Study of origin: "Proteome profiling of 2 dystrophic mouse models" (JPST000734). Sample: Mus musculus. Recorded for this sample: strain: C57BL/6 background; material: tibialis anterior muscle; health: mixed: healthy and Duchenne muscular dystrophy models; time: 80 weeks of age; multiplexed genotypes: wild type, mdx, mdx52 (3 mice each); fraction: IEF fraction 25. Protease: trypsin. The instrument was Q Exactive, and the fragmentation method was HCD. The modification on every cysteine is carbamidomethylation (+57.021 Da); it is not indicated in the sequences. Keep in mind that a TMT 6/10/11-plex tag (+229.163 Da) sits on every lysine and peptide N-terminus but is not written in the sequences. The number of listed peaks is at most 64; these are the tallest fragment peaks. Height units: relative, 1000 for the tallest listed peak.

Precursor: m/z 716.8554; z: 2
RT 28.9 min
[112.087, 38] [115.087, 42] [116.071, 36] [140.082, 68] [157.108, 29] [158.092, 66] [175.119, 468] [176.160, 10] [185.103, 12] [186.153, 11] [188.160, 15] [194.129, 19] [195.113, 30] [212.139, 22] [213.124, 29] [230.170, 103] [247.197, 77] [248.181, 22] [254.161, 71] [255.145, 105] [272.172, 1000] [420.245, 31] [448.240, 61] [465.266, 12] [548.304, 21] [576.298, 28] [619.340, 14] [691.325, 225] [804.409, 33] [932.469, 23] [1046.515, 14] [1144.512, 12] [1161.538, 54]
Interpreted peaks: 175.12 y(1) +R, 272.17 y(2) +P, 448.24 b(1) +W(diox), 576.30 b(2) +Q, 691.33 b(3) +D, 804.41 b(4) +I, 932.47 b(5) +Q, 1046.52 b(6) +N, 1161.54 b(7) +D, 157.11 y(1)-H2O, 158.09 y(1)-NH3, 254.16 y(2)-H2O, 255.15 y(2)-NH3, 1144.51 b(7)-NH3, 420.25 a(1), 548.30 a(2), 112.09 immonium R-NH3, 230.17 whole tag
Candidates:
1. W(diox)QDIQNDPR: 90%
Calculated mass: 1431.6945 Da
Error: +1.2 ppm
Backbone bonds with an ion: 8 of 8
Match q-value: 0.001
Residues the ladder does not order: none